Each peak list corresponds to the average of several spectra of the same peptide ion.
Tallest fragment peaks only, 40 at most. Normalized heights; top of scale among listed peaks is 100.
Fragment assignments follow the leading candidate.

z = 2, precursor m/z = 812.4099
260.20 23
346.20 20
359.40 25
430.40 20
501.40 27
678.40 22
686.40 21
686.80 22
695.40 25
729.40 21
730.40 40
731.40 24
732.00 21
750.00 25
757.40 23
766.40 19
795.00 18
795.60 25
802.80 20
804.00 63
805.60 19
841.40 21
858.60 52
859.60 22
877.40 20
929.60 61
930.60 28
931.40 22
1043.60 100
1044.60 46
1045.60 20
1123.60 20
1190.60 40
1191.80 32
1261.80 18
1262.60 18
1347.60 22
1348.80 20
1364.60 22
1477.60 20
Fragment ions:
mz,ion
260.20,y2 +LK
359.40,y3 +V
430.40,y4 +A
501.40,y5 +A
730.40,y7 +ND
858.60,y8 +Q
929.60,y9 +A
1043.60,y10 +N
1190.60,y11 +F
1261.80,y12 +A
695.40,b6
766.40,b7 +A
1123.60,b10 +QND
1364.60,b13 +AAV
1477.60,b14 +L
841.40,y8-NH3
346.20,b3-NH3
678.40,b6-NH3
877.40,b8-NH3
1347.60,b13-NH3
731.40,y7 isotope
859.60,y8 isotope
930.60,y9 isotope
1044.60,y10 isotope
Matches:
1. FSQAFNAQNDAAVLK [very high]
Modifications: none
Matched intensity: 65%
Cleavages seen: 11 of 14

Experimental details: The sample originates from Danio rerio. Which fragmentation method? CID. Low-resolution MS/MS; allow 0.5 m/z on fragment masses.